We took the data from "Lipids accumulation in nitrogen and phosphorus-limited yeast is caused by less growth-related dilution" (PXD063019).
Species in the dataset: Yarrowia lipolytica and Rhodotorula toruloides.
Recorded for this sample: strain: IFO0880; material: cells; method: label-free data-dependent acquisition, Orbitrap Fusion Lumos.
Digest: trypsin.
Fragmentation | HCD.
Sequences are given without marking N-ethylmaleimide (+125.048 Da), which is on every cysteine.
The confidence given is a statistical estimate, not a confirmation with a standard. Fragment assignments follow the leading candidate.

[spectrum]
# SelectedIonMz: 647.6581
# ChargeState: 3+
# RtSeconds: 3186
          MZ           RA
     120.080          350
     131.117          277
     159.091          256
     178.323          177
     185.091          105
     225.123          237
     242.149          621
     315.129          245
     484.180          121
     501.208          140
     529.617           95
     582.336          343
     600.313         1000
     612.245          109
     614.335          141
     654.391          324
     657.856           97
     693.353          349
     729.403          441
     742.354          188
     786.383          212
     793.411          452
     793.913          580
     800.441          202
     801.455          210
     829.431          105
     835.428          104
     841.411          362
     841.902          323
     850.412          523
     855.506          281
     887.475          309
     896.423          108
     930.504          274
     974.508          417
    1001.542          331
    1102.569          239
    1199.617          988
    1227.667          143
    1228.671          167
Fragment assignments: {"y13++": 600.313, "y13": 1199.617, "b2": 242.149, "y17++": 850.412, "y7": 729.403, "y10": 974.508, "y17-H2O++": 841.411, "Imm-F": 120.080, "y14++": 693.353, "y6": 582.336, "y17-NH3++": 841.902, "y9": 887.475, "Imm-W": 159.091, "internal QGE": 315.129, "y12": 1102.569, "b2-NH3": 225.123, "y16++": 786.383, "y8": 800.441, "b6": 742.354, "internal QGEW": 501.208, "b8": 896.423}
Peptide: LQQGEWPGASSAFGGHAIK
Conf.: almost certain, 99%
Other contenders: none found
Modified residues: none
Error: -0.8 ppm
Intensity explained: 66%
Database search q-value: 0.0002
Protein: BY PROTMAP: gi|472585584|gb|EMS23135.1| G2/mitotic-specific cyclin 3/4 [Rhodosporidium toruloides NP11] gi|647400732|emb|CDR46453.1| RHTO0S12e04610g1_1 [Rhodosporidium toruloides] (FGENESH: predicted gene_14.74, A0A0K3CNT9)
Residues: 182-200
Likely also present: VRDLGLFEAPSSSPSSTPSTAVRPK (4+), giving b6 654.391, y8 855.506, b8 930.504, b9 1001.542, y12 1227.667